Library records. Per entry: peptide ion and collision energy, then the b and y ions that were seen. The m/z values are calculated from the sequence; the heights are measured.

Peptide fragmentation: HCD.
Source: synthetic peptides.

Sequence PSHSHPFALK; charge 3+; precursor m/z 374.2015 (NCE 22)
• 147.113, 0.17 y1+
• 185.092, 0.08 b2+
• 260.197, 0.06 y2+
• 273.625, 0.21 b5++
• 288.181, 1.00 y5++
• 322.151, 0.05 b3+
• 331.234, 0.10 y3+
• 395.685, 0.10 b7++
• 400.227, 0.07 y7++
• 409.183, 0.04 b4+
• 431.204, 0.39 b8++
• 468.756, 0.29 y8++
• 478.302, 0.11 y4+
• 487.746, 0.11 b9++
• 512.272, 0.57 y9++
• 546.242, 0.21 b5+
• 575.355, 0.33 y5+
• 712.414, 0.05 y6+
• 799.446, 0.09 y7+
• 861.400, 0.07 b8+

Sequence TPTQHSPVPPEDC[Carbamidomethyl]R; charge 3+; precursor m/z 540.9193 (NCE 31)
• 175.119, 0.02 y1+
• 199.108, 0.04 b2+
• 326.656, 0.06 b6++
• 335.150, 0.21 y2+
• 338.640, 0.14 y5++
• 375.182, 0.13 b7++
• 387.166, 1.00 y6++
• 424.717, 0.09 b8++
• 450.177, 0.03 y3+
• 473.243, 0.01 b9++
• 565.273, 0.03 b5+
• 579.219, 0.04 y4+
• 597.272, 0.01 y10++
• 652.305, 0.15 b6+
• 676.272, 0.50 y5+
• 749.358, 0.02 b7+
• 760.352, 0.01 y13++
• 773.325, 0.59 y6+
• 848.426, 0.29 b8+
• 872.393, 0.01 y7+
• 969.446, 0.01 y8+

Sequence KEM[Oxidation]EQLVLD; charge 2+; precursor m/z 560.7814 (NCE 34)
• 134.045, 0.20 y1+
• 247.129, 1.00 y2+
• 258.145, 0.03 b2+
• 267.615, 0.01 b4++
• 331.644, 0.27 b5++
• 346.197, 0.02 y3+
• 388.186, 0.10 b6++
• 437.721, 0.01 b7++
• 494.263, 0.01 b8++
• 534.223, 0.06 b4+
• 662.281, 0.40 b5+
• 775.365, 0.65 b6+
• 874.434, 0.46 b7+
• 987.518, 0.01 b8+

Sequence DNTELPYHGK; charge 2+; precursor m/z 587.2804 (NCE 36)
• 147.113, 0.02 y1+
• 204.134, 0.21 y2+
• 230.077, 0.43 b2+
• 301.158, 0.02 y5++
• 331.125, 0.13 b3+
• 341.193, 0.64 y3+
• 357.700, 0.01 y6++
• 460.167, 0.05 b4+
• 504.257, 0.14 y4+
• 573.251, 0.01 b5+
• 601.309, 1.00 y5+
• 714.393, 0.35 y6+
• 843.436, 0.12 y7+
• 944.484, 0.12 y8+

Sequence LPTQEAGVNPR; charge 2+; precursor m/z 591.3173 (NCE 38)
• 175.119, 0.68 y1+
• 211.144, 0.33 b2+
• 272.172, 0.35 y2+
• 386.215, 0.29 y3+
• 485.283, 0.09 y4+
• 534.775, 0.28 y10++
• 542.305, 0.61 y5+
• 613.342, 0.93 y6+
• 742.384, 0.94 y7+
• 870.443, 0.69 y8+
• 971.490, 1.00 y9+
• 1068.543, 0.18 y10+

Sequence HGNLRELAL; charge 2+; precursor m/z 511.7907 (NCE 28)
• 132.102, 0.08 y1+
• 195.088, 0.25 b2+
• 203.139, 0.08 y2+
• 289.662, 0.01 b5++
• 309.131, 0.05 b3+
• 354.183, 0.11 b6++
• 410.725, 0.36 b7++
• 422.215, 0.02 b4+
• 446.243, 0.77 b8++
• 578.316, 0.02 b5+
• 601.367, 0.05 y5+
• 707.358, 0.02 b6+
• 714.451, 0.08 y6+
• 820.442, 0.08 b7+
• 828.494, 0.31 y7+
• 885.515, 1.00 y8+
• 891.480, 0.08 b8+

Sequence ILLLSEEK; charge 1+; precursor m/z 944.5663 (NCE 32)
• 227.175, 0.39 b2+
• 276.155, 0.13 y2+
• 340.259, 0.77 b3+
• 405.198, 0.23 y3+
• 453.344, 0.22 b4+
• 492.230, 1.00 y4+
• 540.376, 0.08 b5+
• 605.314, 0.62 y5+
• 669.418, 0.22 b6+
• 718.398, 0.56 y6+
• 798.461, 0.19 b7+

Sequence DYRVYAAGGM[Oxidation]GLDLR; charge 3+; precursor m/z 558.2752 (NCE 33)
• 175.119, 0.15 y1+
• 279.098, 0.01 b2+
• 288.203, 1.00 y2+
• 349.169, 0.02 b5++
• 360.689, 0.11 y6++
• 384.687, 0.05 b6++
• 389.200, 0.03 y7++
• 403.230, 0.30 y3+
• 417.711, 0.03 y8++
• 420.206, 0.02 b7++
• 435.199, 0.10 b3+
• 448.717, 0.03 b8++
• 453.229, 0.03 y9++
• 477.227, 0.04 b9++
• 516.314, 0.11 y4+
• 534.267, 0.13 b4+
• 550.745, 0.01 b10++
• 573.336, 0.93 y5+
• 697.330, 0.21 b5+
• 697.864, 0.02 y13++
• 720.371, 0.11 y6+
• 768.367, 0.48 b6+
• 777.392, 0.09 y7+
• 779.396, 0.01 y14++
• 834.414, 0.21 y8+
• 839.405, 0.24 b7+
• 896.426, 0.14 b8+
• 905.451, 0.06 y9+
• 953.448, 0.34 b9+
• 976.488, 0.02 y10+
• 1100.483, 0.01 b10+
• 1157.504, 0.03 b11+

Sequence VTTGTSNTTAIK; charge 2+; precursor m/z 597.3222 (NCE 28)
• 147.113, 0.13 y1+
• 201.123, 0.43 b2+
• 260.197, 0.06 y2+
• 331.234, 0.04 y3+
• 359.193, 0.02 b4+
• 418.230, 0.04 y8++
• 432.282, 0.04 y4+
• 446.740, 0.01 y9++
• 460.240, 0.02 b5+
• 497.264, 0.21 y10++
• 533.329, 0.05 y5+
• 547.788, 0.15 y11++
• 647.372, 0.09 y6+
• 734.404, 0.28 y7+
• 835.452, 0.22 y8+
• 892.473, 0.57 y9+
• 993.521, 1.00 y10+
• 1094.569, 0.14 y11+

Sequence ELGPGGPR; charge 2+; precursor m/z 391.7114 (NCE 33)
• 175.119, 0.22 y1+
• 242.137, 0.85 y5++
• 270.648, 0.18 y6++
• 272.172, 0.08 y2+
• 329.193, 0.18 y3+
• 386.215, 0.91 y4+
• 483.267, 0.39 y5+
• 540.289, 1.00 y6+

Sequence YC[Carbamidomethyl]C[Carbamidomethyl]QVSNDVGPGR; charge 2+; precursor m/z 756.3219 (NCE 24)
• 175.119, 0.04 y1+
• 232.140, 0.02 y2+
• 324.101, 0.43 b2+
• 329.193, 0.22 y3+
• 386.215, 0.69 y4+
• 484.132, 0.15 b3+
• 485.283, 0.20 y5+
• 594.775, 0.25 y11++
• 600.310, 0.11 y6+
• 612.190, 0.20 b4+
• 674.790, 0.19 y12++
• 711.259, 0.30 b5+
• 714.353, 0.14 y7+
• 798.291, 0.04 b6+
• 801.385, 1.00 y8+
• 900.453, 0.41 y9+
• 912.334, 0.02 b7+
• 1027.361, 0.09 b8+
• 1028.512, 0.24 y10+
• 1126.429, 0.14 b9+
• 1183.451, 0.05 b10+
• 1188.543, 0.65 y11+
• 1337.525, 0.01 b12+
• 1348.573, 0.01 y12+

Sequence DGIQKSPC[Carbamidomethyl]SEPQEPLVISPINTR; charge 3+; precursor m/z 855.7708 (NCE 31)
• 173.056, 0.01 b2+
• 175.119, 0.04 y1+
• 276.167, 0.02 y2+
• 286.140, 0.14 b3+
• 300.677, 0.02 y5++
• 344.193, 0.02 y6++
• 390.210, 0.03 y3+
• 414.198, 0.09 b4+
• 503.294, 0.01 y4+
• 542.293, 0.06 b5+
• 551.745, 0.01 b10++
• 555.338, 0.11 y10++
• 600.346, 0.31 y5+
• 629.325, 0.19 b6+
• 687.378, 0.64 y6+
• 726.378, 0.02 b7+
• 728.822, 0.05 b13++
• 732.414, 0.08 y13++
• 800.462, 0.74 y7+
• 833.891, 0.02 b15++
• 886.409, 0.05 b8+
• 899.531, 0.37 y8+
• 968.993, 0.01 y17++
• 973.441, 0.03 b9+
• 983.483, 0.02 b18++
• 1012.615, 0.12 y9+
• 1102.483, 0.30 b10+
• 1109.668, 1.00 y10+
• 1145.573, 0.01 b21++
• 1238.710, 0.13 y11+
• 1327.595, 0.04 b12+
• 1366.769, 0.02 y12+
• 1456.637, 0.09 b13+
• 1463.822, 0.06 y13+

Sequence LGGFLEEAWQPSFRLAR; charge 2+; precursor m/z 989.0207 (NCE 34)
• 171.113, 0.09 b2+
• 175.119, 1.00 y1+
• 228.134, 0.40 b3+
• 359.240, 0.20 y3+
• 375.203, 0.47 b4+
• 488.287, 0.24 b5+
• 616.338, 0.64 y10++
• 617.329, 0.19 b6+
• 680.860, 0.77 y11++
• 817.409, 0.17 b8+
• 846.494, 0.48 y7+
• 903.968, 0.26 y15++
• 932.479, 0.16 y16++
• 1160.632, 0.21 y9+

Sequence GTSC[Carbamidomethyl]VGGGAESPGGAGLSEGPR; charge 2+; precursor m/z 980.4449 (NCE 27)
• 159.076, 0.01 b2+
• 175.119, 0.01 y1+
• 246.108, 0.01 b3+
• 272.172, 0.03 y2+
• 329.193, 0.16 y3+
• 406.139, 0.06 b4+
• 458.236, 0.05 y4+
• 499.257, 0.01 y11++
• 505.208, 0.12 b5+
• 542.773, 0.01 y12++
• 545.268, 0.15 y5+
• 562.229, 0.03 b6+
• 619.250, 0.03 b7+
• 676.272, 0.04 b8+
• 699.834, 0.01 y16++
• 715.373, 0.17 y7+
• 728.345, 0.05 y17++
• 747.309, 0.07 b9+
• 777.879, 0.08 y18++
• 786.410, 0.05 y8+
• 843.432, 0.07 y9+
• 857.894, 0.06 y19++
• 876.352, 0.12 b10+
• 900.453, 0.06 y10+
• 901.410, 0.08 y20++
• 951.934, 0.01 y21++
• 963.384, 0.18 b11+
• 997.506, 1.00 y11+
• 1060.436, 0.01 b12+
• 1084.538, 0.50 y12+
• 1117.458, 0.01 b13+
• 1174.479, 0.01 b14+
• 1213.581, 0.30 y13+
• 1245.516, 0.04 b15+
• 1284.618, 0.14 y14+
• 1302.538, 0.01 b16+
• 1341.639, 0.16 y15+
• 1398.661, 0.21 y16+
• 1415.622, 0.03 b17+
• 1455.682, 0.63 y17+
• 1502.654, 0.01 b18+
• 1554.751, 0.08 y18+
• 1631.697, 0.01 b19+
• 1688.718, 0.01 b20+